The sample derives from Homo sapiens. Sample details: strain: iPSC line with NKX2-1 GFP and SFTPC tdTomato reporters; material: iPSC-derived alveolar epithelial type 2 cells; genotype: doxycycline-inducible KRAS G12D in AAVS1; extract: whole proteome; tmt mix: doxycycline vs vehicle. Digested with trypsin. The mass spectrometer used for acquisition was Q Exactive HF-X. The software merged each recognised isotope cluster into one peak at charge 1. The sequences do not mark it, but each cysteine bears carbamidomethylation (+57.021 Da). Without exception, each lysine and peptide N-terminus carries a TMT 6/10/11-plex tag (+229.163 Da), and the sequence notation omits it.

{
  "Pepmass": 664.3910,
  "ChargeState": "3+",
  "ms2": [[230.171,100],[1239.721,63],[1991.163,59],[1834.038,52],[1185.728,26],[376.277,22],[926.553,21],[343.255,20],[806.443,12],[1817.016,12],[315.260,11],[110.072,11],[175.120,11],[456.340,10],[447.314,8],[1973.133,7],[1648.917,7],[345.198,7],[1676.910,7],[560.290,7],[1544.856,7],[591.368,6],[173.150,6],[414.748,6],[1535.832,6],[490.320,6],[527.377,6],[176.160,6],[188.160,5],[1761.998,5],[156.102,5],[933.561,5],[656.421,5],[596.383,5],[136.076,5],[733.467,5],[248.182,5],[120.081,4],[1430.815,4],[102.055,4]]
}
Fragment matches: 376.277 [y1 +K], 447.314 [y2 +A], 806.443 [y5 +MNN], 1535.832 [y10], 1648.917 [y11 +L], 343.255 [b1 +L], 456.340 [b2 +L], 527.377 [b3 +A], 656.421 [b4 +E], 1185.728 [b7 +KGD], 1430.815 [b9 +MN], 1544.856 [b10 +N], 315.260 [a1], 1991.163 [p], 102.055 [immonium E], 230.171 [cleaved tag]
Matches:
- LLAEKGDMNNAK - very high
Chemical formula: C78[13C]12H154N19[15N]3O25S
Calculated mass: 1990.1490 Da
Precursor mass error: +1.1 ppm
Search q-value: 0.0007
From protein: Cleavage stimulation factor subunit 3 (CSTF3, Q12996)
Protein's organism: Homo sapiens
Residues whose order the peaks leave open: K5-D7, M8-N9